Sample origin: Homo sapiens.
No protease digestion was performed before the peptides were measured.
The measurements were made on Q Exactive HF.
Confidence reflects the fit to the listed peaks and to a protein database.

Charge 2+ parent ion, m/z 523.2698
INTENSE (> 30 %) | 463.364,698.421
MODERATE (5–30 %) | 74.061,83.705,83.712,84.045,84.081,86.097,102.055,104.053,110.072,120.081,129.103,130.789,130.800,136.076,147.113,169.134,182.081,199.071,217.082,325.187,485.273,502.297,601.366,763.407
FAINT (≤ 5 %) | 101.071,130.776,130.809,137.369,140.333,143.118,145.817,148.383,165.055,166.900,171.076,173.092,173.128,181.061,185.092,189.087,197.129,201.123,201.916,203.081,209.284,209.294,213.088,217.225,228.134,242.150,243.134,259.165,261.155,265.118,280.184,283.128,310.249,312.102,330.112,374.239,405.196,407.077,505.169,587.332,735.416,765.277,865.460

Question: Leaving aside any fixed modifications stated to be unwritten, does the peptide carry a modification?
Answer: No, none to report.

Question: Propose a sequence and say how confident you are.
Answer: ESMPVQLNK
Confidence: 99%

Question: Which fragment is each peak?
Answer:
y1: 147.113
y2: 261.155
y3: 374.239
y4: 502.297
y5: 601.366
y6: 698.421
b2: 217.082
y1-H2O: 129.103
y4-NH3: 485.273
b2-H2O: 199.071
b3-H2O: 330.112
a1: 102.055
a2: 189.087
int. PVQ: 325.187
E-H2O immonium: 84.045
K-NH3 immonium: 84.081
L/I immonium: 86.097
Q immonium: 101.071
M immonium: 104.053